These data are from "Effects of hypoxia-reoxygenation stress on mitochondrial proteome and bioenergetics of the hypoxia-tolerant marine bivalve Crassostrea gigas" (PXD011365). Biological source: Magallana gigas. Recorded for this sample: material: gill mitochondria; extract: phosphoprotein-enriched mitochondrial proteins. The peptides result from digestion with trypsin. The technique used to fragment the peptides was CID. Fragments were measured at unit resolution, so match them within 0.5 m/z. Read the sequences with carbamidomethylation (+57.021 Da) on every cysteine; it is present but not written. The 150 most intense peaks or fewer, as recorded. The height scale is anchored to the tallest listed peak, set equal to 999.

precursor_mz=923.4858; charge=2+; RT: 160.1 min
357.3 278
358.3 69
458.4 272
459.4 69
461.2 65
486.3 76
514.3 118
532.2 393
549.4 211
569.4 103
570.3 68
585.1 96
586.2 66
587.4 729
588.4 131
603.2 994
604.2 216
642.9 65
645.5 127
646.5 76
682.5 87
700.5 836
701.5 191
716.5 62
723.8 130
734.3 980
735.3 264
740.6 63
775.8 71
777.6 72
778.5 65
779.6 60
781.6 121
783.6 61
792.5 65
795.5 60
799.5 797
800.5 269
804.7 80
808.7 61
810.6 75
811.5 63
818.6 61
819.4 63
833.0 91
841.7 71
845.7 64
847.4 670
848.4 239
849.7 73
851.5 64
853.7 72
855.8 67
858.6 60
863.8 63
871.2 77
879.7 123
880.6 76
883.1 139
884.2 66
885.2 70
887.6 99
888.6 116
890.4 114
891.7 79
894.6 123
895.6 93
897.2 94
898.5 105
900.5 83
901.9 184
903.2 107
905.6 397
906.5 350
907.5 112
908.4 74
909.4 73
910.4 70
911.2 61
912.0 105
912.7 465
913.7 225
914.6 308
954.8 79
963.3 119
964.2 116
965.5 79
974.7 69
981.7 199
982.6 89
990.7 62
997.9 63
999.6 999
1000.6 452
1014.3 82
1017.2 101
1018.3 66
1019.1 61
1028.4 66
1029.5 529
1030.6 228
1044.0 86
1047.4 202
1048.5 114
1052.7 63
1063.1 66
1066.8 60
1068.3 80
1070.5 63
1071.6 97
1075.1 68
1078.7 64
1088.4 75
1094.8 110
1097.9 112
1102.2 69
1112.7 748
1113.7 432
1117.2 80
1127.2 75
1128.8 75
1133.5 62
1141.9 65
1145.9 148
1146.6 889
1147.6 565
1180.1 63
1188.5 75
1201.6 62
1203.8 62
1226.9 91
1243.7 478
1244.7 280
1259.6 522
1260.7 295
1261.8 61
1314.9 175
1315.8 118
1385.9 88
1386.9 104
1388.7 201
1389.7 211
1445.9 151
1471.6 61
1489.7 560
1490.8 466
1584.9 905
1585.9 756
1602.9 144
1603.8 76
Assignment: (-17.03)-QYGEAAMLSLVLETLPK
How sure: 0.99
Chemical formula: C84H136N18O26S | Precursor error: -1.3 ppm | Bonds covered: 12 of 16 | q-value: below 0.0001 | Residues whose order the peaks leave open: Q1-E4, P16-K17
Identified fragments: 357.3 (y_3); 358.3 (y_3 M+1); 458.4 (y_4); 459.4 (y_4 M+1); 461.2 (b_4); 514.3 (b_5-18); 532.2 (b_5); 569.4 (y_5-18); 587.4 (y_5); 588.4 (y_5 M+1); 603.2 (b_6); 604.2 (b_6 M+1); 700.5 (y_6); 701.5 (y_6 M+1); 734.3 (b_7); 735.3 (b_7 M+1); 799.5 (y_7); 800.5 (y_7 M+1); 819.4 (a_8); 847.4 (b_8); 848.4 (b_8 M+1); 894.6 (y_8-18); 912.7 (y_8); 913.7 (y_8 M+1); 914.6 (p-18(2+)); 981.7 (y_9-18); 999.6 (y_9); 1000.6 (y_9 M+1); 1029.5 (b_10-18); 1030.6 (b_10-18 M+1); 1047.4 (b_10); 1048.5 (b_10 M+1); 1112.7 (y_10); 1113.7 (y_10 M+1); 1146.6 (b_11); 1147.6 (b_11 M+1); 1243.7 (y_11); 1244.7 (y_11 M+1); 1259.6 (b_12); 1260.7 (b_12 M+1); 1314.9 (y_12); 1315.8 (y_12 M+1); 1385.9 (y_13); 1388.7 (b_13); 1389.7 (b_13 M+1); 1489.7 (b_14); 1490.8 (b_14 M+1); 1584.9 (b_15-18); 1585.9 (b_15-18 M+1); 1602.9 (b_15); 1603.8 (b_15 M+1)